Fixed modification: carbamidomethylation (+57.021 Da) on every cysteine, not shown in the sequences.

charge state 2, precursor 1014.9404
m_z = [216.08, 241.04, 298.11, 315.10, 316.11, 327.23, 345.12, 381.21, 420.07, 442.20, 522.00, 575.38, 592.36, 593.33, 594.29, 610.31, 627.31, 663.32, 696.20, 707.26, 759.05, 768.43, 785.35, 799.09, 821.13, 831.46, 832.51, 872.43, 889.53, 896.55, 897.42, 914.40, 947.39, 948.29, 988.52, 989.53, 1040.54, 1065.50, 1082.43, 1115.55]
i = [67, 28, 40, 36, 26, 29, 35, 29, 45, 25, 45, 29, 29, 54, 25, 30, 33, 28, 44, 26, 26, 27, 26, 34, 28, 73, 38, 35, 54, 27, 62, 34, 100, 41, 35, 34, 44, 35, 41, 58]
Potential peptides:
1. AAANNNASAEPAPEATESQEG (prob. 90%)
Monoisotopic mass: 2027.8668 Da
Matched intensity: 32%
Source protein: 50S ribosomal protein L3 (rplC, A0ABU5LVA5)
Residues: 224-244
Residues whose order the peaks leave open: A1-N5, N6-A7, S8-A9, P11-A12, P13-E17, S18-G21
Annotation: 420.07 -> y4 | 947.39 -> y9 | 1115.55 -> y11 | 442.20 -> b5 | 627.31 -> b7 | 785.35 -> b9 | 914.40 -> b10 | 1082.43 -> b12 | 610.31 -> b7-NH3 | 768.43 -> b9-NH3 | 1065.50 -> b12-NH3 | 948.29 -> y9 13C

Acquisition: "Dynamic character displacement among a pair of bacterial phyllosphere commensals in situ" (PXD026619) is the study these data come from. The study covers Rhizobium sp. Leaf68 and Sphingomonas sp. Leaf257. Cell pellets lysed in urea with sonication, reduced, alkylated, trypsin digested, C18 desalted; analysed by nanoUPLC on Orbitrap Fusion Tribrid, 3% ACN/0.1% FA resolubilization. Digestion of the proteins employed trypsin. Fragmentation was carried out by HCD, with Orbitrap Fusion as the instrument. Expect fragment mass errors of up to 0.5 m/z.